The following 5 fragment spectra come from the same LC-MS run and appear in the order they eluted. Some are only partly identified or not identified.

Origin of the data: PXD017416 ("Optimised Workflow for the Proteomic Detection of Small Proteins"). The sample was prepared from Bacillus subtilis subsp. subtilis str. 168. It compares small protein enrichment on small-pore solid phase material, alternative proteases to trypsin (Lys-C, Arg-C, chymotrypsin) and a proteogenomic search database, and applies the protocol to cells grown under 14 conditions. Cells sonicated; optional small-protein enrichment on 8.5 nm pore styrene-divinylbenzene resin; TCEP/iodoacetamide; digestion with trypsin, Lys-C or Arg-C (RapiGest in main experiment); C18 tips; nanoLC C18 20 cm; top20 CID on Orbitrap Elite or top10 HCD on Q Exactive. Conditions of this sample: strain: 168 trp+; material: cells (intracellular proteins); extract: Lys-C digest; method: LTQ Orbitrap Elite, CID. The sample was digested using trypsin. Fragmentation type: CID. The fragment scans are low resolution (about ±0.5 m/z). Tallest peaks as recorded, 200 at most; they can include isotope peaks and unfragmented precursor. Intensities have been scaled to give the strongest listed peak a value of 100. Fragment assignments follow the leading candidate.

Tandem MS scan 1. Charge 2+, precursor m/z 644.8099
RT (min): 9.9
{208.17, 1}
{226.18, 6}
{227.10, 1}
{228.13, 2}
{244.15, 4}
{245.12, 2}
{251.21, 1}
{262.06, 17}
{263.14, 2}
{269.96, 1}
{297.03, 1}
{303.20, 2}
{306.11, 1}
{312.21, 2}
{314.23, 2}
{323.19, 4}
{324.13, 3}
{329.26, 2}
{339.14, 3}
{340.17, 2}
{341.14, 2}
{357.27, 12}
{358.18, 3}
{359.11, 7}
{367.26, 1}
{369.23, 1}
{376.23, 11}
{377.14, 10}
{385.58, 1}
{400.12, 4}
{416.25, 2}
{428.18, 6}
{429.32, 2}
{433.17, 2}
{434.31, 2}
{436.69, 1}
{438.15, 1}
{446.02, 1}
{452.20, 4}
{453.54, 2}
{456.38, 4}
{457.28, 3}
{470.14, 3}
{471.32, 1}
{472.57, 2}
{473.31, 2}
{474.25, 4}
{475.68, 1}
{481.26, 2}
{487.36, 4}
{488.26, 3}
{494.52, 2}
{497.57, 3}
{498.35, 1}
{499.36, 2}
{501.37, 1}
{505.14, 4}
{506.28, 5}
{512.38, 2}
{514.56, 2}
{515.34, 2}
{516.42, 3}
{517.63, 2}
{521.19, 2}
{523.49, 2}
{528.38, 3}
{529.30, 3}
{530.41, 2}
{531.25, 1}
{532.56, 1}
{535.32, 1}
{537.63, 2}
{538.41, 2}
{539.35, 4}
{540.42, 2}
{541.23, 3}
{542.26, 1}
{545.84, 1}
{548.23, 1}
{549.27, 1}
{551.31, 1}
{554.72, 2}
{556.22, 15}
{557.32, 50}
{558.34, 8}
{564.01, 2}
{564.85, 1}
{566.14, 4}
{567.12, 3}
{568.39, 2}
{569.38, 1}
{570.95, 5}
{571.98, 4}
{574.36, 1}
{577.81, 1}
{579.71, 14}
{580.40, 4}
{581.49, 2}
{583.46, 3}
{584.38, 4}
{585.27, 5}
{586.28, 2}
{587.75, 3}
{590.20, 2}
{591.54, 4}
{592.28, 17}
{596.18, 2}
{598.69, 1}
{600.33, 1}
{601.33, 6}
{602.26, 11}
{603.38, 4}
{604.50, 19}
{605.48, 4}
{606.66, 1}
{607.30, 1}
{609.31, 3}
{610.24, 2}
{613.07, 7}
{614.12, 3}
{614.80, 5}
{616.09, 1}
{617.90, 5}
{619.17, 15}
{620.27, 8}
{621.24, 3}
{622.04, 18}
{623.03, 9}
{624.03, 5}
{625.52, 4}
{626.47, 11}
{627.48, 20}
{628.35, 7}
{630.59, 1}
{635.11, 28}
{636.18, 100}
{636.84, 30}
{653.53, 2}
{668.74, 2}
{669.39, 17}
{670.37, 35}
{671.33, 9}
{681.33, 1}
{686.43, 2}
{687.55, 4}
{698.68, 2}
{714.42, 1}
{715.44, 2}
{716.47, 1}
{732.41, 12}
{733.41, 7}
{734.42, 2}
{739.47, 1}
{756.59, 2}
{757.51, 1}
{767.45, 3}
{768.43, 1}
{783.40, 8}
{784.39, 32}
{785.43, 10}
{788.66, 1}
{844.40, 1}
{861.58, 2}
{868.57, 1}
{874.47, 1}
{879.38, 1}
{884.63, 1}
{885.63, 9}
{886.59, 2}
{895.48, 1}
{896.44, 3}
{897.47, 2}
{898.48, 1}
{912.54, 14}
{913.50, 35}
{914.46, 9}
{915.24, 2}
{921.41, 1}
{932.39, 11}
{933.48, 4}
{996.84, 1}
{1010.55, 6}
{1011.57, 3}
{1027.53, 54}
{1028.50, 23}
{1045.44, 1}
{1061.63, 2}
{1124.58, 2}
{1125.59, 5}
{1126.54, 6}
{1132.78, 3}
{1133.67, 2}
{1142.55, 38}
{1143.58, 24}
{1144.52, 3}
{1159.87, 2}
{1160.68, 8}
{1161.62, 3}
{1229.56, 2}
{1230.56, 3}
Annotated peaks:
mz,ion
262.06,y2 +DK
376.23,y3 +N
619.17,y5 +NE
732.41,y6 +I
932.39,y8 +AQ(deam)
357.27,b3 +RAE
428.18,b4 +A
557.32,b5 +Q(deam)
670.37,b6 +I
784.39,b7 +N
913.50,b8 +E
1027.53,b9 +N
1142.55,b10 +D
244.15,y2-H2O
601.33,y5-H2O
602.26,y5-NH3
339.14,b3-H2O
539.35,b5-H2O
767.45,b7-NH3
896.44,b8-NH3
1010.55,b9-NH3
1125.59,b10-NH3
636.18,p-H2O^2
429.32,b4 isotope
558.34,b5 isotope
603.38,y5-NH3 isotope
620.27,y5 isotope
671.33,b6 isotope
733.41,y6 isotope
768.43,b7-NH3 isotope
785.43,b7 isotope
933.48,y8 isotope
1011.57,b9-NH3 isotope
1028.50,b9 isotope
1143.58,b10 isotope
Best match: RAEAQ(deam)INENDK
Match probability: 85%
Other candidates: RAEAQIN(deam)ENDK, 10%
Positional isomers that this scan does not fully resolve.
Molecular formula: C51H85N17O22 | Precursor error: -0.2 ppm | Bond coverage: 8 of 10 | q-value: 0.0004 | Protein match: Uncharacterized protein YmcA (ymcA, O31779) | Residues: 31-41 | Species: Bacillus subtilis | Order not shown by the fragments: R1-E3

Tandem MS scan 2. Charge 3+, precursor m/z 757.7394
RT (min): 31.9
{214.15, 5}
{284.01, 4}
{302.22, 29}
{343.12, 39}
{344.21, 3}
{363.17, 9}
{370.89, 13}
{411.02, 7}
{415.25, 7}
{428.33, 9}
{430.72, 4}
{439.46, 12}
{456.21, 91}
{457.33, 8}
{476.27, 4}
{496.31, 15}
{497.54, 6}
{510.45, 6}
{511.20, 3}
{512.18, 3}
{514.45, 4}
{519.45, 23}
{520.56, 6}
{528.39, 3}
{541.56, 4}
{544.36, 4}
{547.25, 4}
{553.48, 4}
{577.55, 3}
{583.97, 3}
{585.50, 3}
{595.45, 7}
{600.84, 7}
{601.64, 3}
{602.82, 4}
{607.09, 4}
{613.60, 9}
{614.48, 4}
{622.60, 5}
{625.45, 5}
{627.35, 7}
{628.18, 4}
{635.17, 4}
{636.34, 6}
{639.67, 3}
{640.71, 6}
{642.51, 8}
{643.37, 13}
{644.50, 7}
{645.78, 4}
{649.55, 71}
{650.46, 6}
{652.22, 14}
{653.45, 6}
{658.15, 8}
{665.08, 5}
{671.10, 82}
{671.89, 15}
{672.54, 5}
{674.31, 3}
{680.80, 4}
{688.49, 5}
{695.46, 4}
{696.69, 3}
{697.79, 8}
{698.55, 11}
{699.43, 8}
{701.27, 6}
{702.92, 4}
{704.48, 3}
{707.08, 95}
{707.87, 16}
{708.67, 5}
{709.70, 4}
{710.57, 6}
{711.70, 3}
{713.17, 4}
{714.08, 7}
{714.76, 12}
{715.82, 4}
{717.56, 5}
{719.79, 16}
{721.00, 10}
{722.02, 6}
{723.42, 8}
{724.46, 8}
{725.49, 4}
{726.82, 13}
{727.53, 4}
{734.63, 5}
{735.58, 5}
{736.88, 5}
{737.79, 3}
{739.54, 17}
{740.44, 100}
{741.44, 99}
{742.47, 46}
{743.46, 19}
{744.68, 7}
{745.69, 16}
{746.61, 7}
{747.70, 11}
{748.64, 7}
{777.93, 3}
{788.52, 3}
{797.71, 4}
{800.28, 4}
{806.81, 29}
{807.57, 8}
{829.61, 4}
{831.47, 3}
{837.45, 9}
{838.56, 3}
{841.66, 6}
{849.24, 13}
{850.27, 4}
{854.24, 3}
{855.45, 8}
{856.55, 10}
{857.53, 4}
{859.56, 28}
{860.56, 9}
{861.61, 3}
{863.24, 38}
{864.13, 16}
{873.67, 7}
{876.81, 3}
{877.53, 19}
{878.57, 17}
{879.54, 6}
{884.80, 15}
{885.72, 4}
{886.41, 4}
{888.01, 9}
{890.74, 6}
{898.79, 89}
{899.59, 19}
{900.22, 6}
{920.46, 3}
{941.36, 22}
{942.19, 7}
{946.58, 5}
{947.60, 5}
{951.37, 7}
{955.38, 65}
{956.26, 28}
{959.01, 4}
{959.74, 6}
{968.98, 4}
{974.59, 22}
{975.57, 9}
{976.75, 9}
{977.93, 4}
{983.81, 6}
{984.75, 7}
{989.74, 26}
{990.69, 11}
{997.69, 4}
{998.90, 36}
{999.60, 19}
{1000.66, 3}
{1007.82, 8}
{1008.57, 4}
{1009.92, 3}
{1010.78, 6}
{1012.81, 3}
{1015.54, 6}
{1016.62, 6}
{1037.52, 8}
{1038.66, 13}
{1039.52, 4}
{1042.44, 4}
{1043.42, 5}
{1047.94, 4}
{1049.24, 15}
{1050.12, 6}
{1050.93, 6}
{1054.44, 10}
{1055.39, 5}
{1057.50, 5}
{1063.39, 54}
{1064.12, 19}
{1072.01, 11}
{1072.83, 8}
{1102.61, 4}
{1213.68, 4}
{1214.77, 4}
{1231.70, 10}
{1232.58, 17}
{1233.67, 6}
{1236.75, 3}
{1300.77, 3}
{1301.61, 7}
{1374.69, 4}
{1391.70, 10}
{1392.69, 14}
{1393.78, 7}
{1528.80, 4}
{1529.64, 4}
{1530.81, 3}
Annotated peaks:
mz,ion
363.17,y3 +SEK
476.27,y4 +I
717.56,y7 +GLA
788.52,y8 +A
859.56,y9 +A
974.59,y10 +D
649.55,b12^2
707.08,b13^2 +D
806.81,b16^2 +AAG
863.24,b17^2 +L
898.79,b18^2 +A
955.38,b19^2 +I
998.90,b20^2 +S
1063.39,b21^2 +E
642.51,y6-H2O
989.74,b20-H2O^2
860.56,y9 isotope
975.57,y10 isotope
Best match: (cam)-LSSGLRINRAGDDAAGLAISEK
Match probability: 70%
Other candidates: none

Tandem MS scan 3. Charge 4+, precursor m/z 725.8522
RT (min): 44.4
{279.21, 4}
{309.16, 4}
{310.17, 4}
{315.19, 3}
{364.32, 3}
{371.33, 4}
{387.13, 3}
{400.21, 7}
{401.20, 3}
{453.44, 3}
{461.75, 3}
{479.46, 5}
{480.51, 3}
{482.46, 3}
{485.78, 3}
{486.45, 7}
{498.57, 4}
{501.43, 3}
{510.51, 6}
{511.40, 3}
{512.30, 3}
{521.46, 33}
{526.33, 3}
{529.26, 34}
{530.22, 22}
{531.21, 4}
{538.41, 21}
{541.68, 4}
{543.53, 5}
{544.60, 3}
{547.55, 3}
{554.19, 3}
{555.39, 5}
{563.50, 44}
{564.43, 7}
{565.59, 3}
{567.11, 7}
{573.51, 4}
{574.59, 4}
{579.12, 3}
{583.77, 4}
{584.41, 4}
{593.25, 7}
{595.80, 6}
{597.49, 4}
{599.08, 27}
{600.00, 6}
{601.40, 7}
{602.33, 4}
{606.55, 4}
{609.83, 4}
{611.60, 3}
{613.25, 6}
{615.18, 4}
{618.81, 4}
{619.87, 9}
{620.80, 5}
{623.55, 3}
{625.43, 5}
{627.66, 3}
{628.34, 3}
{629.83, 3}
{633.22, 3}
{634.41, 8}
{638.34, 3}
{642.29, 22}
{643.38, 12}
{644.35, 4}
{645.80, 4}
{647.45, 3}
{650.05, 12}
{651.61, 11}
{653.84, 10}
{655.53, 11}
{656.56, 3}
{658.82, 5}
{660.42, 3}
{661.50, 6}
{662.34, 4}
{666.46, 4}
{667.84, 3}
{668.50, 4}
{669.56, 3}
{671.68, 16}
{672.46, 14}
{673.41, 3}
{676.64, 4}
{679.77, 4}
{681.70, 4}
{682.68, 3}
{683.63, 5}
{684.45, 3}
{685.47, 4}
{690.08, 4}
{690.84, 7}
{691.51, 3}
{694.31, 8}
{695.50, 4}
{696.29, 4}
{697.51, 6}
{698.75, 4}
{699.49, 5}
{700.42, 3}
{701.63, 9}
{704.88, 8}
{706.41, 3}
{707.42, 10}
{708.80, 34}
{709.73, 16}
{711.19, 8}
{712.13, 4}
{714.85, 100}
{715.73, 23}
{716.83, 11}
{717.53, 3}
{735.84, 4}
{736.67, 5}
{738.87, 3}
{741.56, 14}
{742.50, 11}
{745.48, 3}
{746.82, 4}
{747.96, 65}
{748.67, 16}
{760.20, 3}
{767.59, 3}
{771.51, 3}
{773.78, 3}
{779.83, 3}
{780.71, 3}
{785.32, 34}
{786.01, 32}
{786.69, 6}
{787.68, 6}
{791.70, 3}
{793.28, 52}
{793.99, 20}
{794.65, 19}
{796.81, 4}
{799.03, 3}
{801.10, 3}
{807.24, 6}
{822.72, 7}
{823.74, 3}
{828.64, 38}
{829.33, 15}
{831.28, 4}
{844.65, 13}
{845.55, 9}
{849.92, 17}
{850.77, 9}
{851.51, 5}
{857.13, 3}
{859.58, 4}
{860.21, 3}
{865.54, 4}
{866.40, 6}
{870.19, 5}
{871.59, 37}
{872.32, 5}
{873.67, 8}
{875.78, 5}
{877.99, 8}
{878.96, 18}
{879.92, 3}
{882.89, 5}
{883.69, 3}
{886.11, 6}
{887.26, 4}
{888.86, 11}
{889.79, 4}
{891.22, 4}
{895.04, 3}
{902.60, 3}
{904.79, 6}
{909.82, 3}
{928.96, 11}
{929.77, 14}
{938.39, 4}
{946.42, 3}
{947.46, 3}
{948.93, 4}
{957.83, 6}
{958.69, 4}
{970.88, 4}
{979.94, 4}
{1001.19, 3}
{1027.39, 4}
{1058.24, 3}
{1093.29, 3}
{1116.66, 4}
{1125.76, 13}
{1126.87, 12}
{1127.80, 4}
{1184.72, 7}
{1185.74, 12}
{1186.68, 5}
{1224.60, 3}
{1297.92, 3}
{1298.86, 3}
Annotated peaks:
mz,ion
601.40,y5
1125.76,y11
563.50,y11^2
599.08,y12^2 +A
655.53,y13^2 +L
793.28,y15^2 +DC(cam)
849.92,y16^2 +I
877.99,y17^2 +G
714.85,y20^3 +ER(cit)T
747.96,y21^3 +V
828.64,y23^3 +EL
888.86,b15^2
642.29,b5-H2O
529.26,y15^3 or b4-H2O
643.38,b5-H2O isotope
Best match: EC(cam)QELVER(cit)TGIDC(cam)LAPALGSVHGPYK
Match probability: 35%
Other candidates: EC(cam)QELVERTGIDC(cam)LAPALGSVHGPYK with an M+1 precursor, 5%
Deamidation and a 13C precursor both add about 1 Da.

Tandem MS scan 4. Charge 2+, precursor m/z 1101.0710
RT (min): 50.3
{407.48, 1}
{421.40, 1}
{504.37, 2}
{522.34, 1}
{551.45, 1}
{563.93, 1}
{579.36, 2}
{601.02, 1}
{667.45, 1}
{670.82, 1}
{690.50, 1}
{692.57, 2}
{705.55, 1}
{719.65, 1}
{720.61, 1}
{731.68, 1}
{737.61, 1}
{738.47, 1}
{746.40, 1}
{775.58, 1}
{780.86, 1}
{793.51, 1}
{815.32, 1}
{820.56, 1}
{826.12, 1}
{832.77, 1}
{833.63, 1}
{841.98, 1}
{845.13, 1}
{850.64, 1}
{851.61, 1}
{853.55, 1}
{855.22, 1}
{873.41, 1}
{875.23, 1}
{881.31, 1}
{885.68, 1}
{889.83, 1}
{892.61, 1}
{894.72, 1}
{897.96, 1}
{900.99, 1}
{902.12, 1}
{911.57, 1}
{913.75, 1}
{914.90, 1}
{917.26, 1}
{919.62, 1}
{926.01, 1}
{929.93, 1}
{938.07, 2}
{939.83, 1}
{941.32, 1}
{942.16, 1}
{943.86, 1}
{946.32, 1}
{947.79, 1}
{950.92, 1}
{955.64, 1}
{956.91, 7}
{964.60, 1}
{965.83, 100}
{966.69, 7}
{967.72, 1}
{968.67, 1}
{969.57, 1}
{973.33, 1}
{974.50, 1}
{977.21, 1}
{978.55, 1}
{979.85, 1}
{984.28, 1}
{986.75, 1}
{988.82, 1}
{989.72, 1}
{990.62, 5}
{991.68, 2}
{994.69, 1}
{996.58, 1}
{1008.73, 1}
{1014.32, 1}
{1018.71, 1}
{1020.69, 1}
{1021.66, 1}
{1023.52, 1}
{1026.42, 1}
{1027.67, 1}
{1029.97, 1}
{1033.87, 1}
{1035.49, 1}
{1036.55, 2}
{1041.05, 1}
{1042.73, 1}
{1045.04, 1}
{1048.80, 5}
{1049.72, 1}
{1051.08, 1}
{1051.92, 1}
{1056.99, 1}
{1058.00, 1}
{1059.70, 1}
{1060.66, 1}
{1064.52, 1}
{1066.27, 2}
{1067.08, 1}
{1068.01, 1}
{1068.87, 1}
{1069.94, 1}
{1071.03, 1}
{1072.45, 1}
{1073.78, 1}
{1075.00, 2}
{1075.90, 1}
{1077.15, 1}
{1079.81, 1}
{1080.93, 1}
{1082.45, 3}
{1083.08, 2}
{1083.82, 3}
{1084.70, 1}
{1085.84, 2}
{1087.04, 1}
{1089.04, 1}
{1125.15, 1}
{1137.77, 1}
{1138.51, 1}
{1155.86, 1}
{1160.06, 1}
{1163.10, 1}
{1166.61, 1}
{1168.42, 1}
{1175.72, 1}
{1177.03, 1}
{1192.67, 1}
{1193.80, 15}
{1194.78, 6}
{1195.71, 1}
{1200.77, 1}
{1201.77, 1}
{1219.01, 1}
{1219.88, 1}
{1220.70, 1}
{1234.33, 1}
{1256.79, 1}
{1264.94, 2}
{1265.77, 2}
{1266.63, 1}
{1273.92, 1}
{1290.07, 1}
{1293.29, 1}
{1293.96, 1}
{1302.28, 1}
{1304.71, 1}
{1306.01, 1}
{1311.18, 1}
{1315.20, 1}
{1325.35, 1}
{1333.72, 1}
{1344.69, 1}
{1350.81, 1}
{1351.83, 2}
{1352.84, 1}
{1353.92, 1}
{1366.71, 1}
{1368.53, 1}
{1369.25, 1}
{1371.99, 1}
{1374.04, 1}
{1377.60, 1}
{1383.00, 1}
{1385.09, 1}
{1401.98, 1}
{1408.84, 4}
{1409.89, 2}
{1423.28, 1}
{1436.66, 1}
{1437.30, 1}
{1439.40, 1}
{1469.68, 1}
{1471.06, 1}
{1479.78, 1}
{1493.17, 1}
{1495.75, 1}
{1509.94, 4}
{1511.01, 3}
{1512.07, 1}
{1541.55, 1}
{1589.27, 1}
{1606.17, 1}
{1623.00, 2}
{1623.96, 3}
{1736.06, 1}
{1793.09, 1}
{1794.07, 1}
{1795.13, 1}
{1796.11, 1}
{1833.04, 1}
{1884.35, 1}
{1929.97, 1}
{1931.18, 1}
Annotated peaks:
mz,ion
1193.80,y11
1264.94,y12 +A
1351.83,y13 +S
1408.84,y14 +G
1509.94,y15 +T
965.83,y19^2
956.91,y19-H2O^2
990.62,b10-H2O
1194.78,y11 isotope
1265.77,y12 isotope
1352.84,y13 isotope
1409.89,y14 isotope
1511.01,y15 isotope
Best match: (cam)-VDPPILTGSAPEGTTELFATK
Match probability: 25%
Other candidates: VD(cam)PPILTGSAPEGTTELFATK, 10%
Positional isomers that this scan does not fully resolve.

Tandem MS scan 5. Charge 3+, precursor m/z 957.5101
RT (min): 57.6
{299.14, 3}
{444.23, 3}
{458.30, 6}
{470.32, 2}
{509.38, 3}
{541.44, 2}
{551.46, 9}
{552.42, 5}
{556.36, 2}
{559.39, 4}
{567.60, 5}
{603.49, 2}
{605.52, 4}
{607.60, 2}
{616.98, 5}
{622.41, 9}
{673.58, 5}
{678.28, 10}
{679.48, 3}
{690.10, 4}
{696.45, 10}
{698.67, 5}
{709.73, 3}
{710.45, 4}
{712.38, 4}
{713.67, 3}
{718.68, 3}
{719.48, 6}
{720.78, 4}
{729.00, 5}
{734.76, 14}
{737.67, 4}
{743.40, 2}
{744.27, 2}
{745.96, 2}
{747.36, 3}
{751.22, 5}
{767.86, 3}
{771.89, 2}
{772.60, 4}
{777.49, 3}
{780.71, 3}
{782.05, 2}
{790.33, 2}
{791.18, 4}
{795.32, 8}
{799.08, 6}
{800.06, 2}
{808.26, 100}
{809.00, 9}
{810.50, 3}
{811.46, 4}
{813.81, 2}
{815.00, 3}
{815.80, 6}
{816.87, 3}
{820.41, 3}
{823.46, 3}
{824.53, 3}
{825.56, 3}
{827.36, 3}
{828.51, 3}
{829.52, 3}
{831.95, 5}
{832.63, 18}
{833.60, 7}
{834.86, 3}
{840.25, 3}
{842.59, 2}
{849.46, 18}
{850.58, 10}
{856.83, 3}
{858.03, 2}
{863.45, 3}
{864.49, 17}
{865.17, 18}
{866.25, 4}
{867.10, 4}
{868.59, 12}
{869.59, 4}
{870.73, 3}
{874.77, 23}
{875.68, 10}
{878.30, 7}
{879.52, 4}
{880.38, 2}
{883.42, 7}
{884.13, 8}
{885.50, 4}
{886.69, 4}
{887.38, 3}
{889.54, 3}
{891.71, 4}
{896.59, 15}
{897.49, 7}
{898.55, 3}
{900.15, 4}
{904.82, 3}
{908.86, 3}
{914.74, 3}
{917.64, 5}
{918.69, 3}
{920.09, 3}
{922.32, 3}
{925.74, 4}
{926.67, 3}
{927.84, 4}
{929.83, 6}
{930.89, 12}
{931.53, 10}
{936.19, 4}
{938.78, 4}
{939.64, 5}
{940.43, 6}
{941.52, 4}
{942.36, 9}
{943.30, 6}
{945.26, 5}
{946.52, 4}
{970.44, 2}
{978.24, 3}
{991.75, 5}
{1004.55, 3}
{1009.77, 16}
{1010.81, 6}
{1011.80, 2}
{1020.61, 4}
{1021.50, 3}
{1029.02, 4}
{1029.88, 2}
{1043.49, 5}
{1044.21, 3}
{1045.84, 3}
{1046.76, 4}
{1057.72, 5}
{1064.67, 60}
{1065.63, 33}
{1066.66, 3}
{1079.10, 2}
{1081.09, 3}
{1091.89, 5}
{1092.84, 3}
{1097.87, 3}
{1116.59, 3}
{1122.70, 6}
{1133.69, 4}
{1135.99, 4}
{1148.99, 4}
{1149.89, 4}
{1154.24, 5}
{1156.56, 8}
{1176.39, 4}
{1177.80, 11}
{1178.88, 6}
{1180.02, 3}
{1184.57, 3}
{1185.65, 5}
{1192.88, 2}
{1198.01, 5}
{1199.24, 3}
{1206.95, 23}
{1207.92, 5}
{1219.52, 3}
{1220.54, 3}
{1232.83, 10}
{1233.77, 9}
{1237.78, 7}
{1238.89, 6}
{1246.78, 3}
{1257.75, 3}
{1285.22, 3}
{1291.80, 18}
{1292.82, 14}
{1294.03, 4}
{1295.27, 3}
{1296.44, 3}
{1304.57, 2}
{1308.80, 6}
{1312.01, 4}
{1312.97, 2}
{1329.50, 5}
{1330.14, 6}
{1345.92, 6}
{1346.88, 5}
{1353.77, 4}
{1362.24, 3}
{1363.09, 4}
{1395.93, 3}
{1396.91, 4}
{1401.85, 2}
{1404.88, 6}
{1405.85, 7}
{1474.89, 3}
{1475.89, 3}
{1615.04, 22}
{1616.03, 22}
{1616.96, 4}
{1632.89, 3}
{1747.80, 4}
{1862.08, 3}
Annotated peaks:
mz,ion
458.30,y4
559.39,y5 +T
696.45,y6 +H
896.59,y8 +TV
1009.77,y9 +I
1122.70,y10 +I
1237.78,y11 +D
1308.80,y12 +A
1395.93,y13 +S
874.77,b16^2
1862.08,b17 +I
931.53,b17^2
1156.56,b21^2
1206.95,b22^2 +T
1291.80,y12-NH3
808.26,b15-H2O^2
897.49,y8 isotope
1010.81,y9 isotope
1238.89,y11 isotope
1292.82,y12-NH3 isotope
Best match: IGVN(deam)SRTFEEVLESADIITVHTPLTK
Match probability: 85%
Other candidates: IGVNSRTFEEVLESADIITVHTPLTK with an M+1 precursor, 5%
Deamidation and a 13C precursor both add about 1 Da.
Molecular formula: C127H208N32O43 | Precursor error: +0.4 ppm | Bond coverage: 9 of 25 | Protein match: D-3-phosphoglycerate dehydrogenase (serA, P35136) | Residues: 179-204 | Species: Bacillus subtilis | Order not shown by the fragments: I1-E13, T19-V20, P23-K26